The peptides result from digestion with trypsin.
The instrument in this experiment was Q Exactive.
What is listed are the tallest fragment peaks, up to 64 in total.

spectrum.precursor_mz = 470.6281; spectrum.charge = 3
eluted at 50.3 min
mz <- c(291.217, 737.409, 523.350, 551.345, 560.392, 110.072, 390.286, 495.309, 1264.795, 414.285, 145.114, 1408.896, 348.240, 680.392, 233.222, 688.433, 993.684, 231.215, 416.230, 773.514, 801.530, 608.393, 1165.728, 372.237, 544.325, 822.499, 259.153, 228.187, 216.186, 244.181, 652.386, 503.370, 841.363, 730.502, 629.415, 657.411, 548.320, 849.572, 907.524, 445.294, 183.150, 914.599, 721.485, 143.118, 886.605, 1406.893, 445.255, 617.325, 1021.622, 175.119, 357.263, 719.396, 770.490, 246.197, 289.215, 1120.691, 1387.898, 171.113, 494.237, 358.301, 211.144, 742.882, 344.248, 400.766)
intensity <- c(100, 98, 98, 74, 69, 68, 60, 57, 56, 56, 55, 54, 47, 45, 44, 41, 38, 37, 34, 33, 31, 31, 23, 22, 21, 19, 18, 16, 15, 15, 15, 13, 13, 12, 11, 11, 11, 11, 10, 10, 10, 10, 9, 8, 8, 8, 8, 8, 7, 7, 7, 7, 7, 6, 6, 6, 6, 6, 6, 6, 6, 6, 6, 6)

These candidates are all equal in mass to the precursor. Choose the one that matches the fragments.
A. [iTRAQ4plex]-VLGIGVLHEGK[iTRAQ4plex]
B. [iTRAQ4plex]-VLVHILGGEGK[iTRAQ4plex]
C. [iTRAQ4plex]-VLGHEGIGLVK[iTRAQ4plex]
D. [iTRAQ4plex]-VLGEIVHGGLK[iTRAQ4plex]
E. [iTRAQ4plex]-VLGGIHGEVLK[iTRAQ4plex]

Answer: C
Matching the b and y ions to the spectrum gives 5 for A, 4 for B, 12 for C, 4 for D and 6 for E.

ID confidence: firm
What each peak is: 110.072 (imm(H)) | 216.186 (a1+) | 244.181 (b1+) | 291.217 (y1+) | 357.263 (b2+) | 390.286 (y2+) | 414.285 (b3+) | 445.255 (b8-H2O++) | 503.370 (y3+) | 523.350 (a4+) | 551.345 (b4+) | 560.392 (y4+) | 680.392 (b5+) | 719.396 (b6-H2O+) | 730.502 (y6+) | 737.409 (b6+) | 907.524 (b8+)